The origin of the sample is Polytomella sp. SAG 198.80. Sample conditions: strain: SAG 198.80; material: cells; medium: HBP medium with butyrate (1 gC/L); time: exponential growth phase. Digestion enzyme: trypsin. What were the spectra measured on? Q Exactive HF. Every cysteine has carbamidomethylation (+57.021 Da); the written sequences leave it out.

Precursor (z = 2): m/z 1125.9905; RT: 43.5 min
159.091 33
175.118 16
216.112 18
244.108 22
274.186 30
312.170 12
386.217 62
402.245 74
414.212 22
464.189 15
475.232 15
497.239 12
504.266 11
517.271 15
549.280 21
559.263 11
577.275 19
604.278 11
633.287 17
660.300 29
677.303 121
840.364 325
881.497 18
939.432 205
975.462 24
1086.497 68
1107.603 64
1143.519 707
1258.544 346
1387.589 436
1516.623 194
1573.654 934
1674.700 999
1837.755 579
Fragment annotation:
m/z 175.118: y1+ +R
m/z 274.186: y2+ +V
m/z 402.245: y3+ +Q
m/z 517.271: y4+ +D
m/z 677.303: y5+ +C
m/z 840.364: y6+ +Y
m/z 939.432: y7+ +V
m/z 1086.497: y8+ +F
m/z 1143.519: y9+ +G
m/z 1258.544: y10+ +D
m/z 1387.589: y11+ +E
m/z 1516.623: y12+ +E
m/z 1573.654: y13+ +G
m/z 1674.700: y14+ +T
m/z 1837.755: y15+ +Y
m/z 414.212: b4+
m/z 577.275: b5+ +Y
m/z 559.263: b5-H2O+
m/z 386.217: a4+
m/z 549.280: a5+
m/z 216.112: int(GW-CO)
m/z 244.108: int(GW)
m/z 159.091: immonium W
Assignment: GLGWYTGEEDGFVYCDQVR (confidence 0.99)
PTMs: only the fixed ones
Intensity explained: 96%
Neutral mass: 2249.966 Da
Order not fixed by the main ion series: G1-W4